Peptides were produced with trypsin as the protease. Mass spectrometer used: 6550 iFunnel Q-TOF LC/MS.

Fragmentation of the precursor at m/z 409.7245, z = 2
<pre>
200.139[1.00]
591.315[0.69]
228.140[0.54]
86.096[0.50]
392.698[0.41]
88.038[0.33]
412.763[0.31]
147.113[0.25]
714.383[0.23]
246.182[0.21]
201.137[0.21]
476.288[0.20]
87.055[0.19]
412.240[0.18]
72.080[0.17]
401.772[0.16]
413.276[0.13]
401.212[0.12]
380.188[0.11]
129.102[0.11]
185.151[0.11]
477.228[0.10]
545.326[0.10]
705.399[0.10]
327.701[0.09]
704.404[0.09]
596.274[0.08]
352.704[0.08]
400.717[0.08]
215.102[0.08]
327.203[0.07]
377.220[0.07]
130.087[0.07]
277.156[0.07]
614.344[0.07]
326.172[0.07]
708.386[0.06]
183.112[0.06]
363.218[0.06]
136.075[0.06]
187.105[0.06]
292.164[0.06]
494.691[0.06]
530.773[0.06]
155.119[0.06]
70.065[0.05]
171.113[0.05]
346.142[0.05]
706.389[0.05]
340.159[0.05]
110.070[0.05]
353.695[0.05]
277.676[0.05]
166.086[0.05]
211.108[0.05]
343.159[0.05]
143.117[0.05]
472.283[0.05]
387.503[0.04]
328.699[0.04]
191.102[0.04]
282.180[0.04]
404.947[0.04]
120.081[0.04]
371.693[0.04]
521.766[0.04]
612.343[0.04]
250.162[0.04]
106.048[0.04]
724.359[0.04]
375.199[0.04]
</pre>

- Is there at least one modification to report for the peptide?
  Nope.

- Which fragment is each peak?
  147.11	y1 +K
246.18	y2 +V
377.22	y3 +M
476.29	y4 +V
591.32	y5 +D
704.40	y6 +L
352.70	y6++
343.16	b3 +NLD
129.10	y1-H2O
130.09	y1-NH3
211.11	b2-NH3
87.06	a1
200.14	a2
400.72	precursor-H2O++
401.21	precursor-NH3++
187.11	int. DV-CO
215.10	int. DV
346.14	int. DVM
72.08	V immonium
86.10	L/I immonium
88.04	D immonium

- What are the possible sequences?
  {"NLDVMVK": "very strong"}

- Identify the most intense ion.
  m/z 200.139, ion a2, the first 2 residues (NL), charge 1+, minus CO.

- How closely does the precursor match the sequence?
  The deviation from the calculated m/z of 409.7257 is -2.8 ppm.